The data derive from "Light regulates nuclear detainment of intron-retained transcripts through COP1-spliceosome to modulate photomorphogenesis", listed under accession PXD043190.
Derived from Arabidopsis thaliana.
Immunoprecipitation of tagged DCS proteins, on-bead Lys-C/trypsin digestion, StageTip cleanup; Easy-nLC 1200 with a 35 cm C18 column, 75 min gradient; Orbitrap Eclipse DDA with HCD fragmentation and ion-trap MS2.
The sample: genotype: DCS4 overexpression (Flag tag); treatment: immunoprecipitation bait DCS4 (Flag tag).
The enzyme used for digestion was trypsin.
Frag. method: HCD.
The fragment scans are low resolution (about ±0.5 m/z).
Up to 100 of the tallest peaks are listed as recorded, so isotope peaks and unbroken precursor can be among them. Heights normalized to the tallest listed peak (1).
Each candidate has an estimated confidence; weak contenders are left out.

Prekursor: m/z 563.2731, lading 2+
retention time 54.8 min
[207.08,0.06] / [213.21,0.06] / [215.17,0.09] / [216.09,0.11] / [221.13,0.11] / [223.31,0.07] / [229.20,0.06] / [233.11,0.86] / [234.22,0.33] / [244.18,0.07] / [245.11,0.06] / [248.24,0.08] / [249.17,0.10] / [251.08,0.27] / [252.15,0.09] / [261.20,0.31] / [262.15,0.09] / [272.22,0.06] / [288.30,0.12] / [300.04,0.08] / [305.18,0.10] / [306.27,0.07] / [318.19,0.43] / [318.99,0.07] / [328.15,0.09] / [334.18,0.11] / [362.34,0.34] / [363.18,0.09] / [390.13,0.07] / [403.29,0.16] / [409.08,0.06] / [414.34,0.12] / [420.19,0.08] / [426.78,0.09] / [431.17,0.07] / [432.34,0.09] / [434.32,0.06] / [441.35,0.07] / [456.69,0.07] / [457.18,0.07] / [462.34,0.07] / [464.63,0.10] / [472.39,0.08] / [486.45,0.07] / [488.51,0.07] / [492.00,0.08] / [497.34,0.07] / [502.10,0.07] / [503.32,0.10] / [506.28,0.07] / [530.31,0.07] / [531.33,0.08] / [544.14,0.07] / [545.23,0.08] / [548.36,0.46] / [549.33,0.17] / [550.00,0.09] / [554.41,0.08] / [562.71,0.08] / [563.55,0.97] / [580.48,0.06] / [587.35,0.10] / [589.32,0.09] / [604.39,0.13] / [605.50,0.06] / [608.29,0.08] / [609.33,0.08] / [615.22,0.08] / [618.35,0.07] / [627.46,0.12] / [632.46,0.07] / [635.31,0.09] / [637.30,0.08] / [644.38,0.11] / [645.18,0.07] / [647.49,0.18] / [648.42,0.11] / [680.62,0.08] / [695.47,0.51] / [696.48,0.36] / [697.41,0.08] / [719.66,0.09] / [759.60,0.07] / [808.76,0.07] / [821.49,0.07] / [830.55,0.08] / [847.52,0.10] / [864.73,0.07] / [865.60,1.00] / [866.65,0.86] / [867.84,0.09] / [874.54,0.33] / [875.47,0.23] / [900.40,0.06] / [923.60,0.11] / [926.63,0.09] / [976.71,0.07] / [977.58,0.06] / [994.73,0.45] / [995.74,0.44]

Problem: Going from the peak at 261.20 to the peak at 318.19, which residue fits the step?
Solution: A residue mass of 57.02, that of glycine (G), matches the observed gap of 56.99.

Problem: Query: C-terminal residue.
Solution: K = lysine.

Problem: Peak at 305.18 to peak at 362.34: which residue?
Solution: The peaks are 57.16 apart, matching glycine (G) with residue mass 57.02.

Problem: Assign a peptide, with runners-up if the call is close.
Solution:
* MEGLFWGASK, probability 0.99

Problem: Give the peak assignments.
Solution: {"233.11": "a2+", "261.20": "b2+", "288.30": "y3-NH3+", "305.18": "y3+", "318.19": "b3+", "362.34": "y4+", "363.18": "y4+ M+1", "403.29": "a4+", "530.31": "y5-H2O+", "531.33": "y5-NH3+", "548.36": "y5+", "549.33": "y5+ M+1", "554.41": "parent-H2O++", "695.47": "y6+", "821.49": "b7+", "847.52": "y8-H2O+", "865.60": "y8+", "994.73": "y9+"}